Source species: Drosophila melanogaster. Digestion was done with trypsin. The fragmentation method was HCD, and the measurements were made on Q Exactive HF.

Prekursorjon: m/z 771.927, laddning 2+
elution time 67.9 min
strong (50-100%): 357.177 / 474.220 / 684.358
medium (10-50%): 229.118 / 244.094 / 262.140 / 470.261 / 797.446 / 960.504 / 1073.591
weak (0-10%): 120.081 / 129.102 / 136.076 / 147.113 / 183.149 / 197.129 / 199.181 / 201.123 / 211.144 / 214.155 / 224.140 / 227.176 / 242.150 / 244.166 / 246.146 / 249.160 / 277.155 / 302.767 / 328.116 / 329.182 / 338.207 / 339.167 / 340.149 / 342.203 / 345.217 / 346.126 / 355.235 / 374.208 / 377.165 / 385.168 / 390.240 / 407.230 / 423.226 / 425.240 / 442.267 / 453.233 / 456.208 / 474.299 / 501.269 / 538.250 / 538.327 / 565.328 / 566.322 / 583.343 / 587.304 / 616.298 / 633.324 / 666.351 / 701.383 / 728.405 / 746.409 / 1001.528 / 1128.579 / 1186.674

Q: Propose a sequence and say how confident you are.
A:
  LDQLIYIPLPDDK 99%

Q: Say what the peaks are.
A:
| m/z | ion |
|---|---|
| 474.220 | y4 |
| 684.358 | y6 |
| 357.177 | b3 |
| 960.504 | y8 |
| 470.261 | b4 |
| 1073.591 | y9 |
| 797.446 | y7 |
| 262.140 | y2 |
| 244.094 | DQ internal |
| 229.118 | b2 |
| 211.144 | IP internal |
| 442.267 | a4 |
| 328.116 | PDD internal |
| 214.155 | QL-CO internal |
| 242.150 | QL internal |
| 227.176 | LI internal |
| 456.208 | y4-H2O |
| 390.240 | LIY internal |
| 199.181 | LI-CO internal |
| 183.149 | IP-CO internal |
| 1186.674 | y10 |
| 277.155 | IY internal |
| 136.076 | Y immonium |
| 538.250 | PLPDD internal |
| 583.343 | b5 |
| 201.123 | a2 |
| 249.160 | IY-CO internal |
| 423.226 | PLPD internal |
| 147.113 | y1 |
| 587.304 | y5 |
| 453.233 | b4-NH3 |
| 355.235 | QLI internal |
| 666.351 | y6-H2O |
| 329.182 | a3 |
| 746.409 | b6 |
| 377.165 | y3 |
| 340.149 | b3-NH3 |
| 728.405 | b6-H2O |
| 374.208 | YIP internal |
| 339.167 | b3-H2O |
| 129.102 | y1-H2O |
| 566.322 | b5-NH3 |

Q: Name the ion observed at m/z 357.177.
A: What appears at m/z 357.177 is b3, namely the first 3 residues (LDQ), charge 1+.

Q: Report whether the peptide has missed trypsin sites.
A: No site was missed.